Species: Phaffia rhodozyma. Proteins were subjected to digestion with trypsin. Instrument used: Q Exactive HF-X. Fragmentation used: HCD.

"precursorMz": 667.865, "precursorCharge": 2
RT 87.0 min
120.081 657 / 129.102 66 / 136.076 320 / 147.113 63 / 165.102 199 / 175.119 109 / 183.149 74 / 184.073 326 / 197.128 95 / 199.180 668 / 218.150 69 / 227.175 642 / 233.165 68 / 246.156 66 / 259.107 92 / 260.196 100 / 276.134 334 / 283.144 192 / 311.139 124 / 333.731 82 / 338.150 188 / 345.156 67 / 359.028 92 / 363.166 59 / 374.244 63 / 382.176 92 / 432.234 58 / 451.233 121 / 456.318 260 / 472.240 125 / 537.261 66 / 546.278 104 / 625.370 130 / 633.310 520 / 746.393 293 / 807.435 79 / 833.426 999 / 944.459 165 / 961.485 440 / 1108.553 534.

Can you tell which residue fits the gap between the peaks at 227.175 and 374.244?
The gap comes to 147.069. The residue that fits is phenylalanine (F), residue mass 147.068.

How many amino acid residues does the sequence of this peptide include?
11 residues long.

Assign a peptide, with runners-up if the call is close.
LLFQSISNWAR
Confidence: 99%

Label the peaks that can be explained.
y7 833.426
a2 199.180
imm(F) 120.081
b2 227.175
y9 1108.553
y5 633.310
y8 961.485
internal FQ 276.134
y6 746.393
y8-NH3 944.459
y8-H2O++ 472.240
y1 175.119
y4 546.278
internal FQS-H2O 345.156
y2 246.156
b3 374.244
internal FQS 363.166
y3 432.234

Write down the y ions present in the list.
y1, y2, y3, y4, y5, y6, y7, y8 and y9.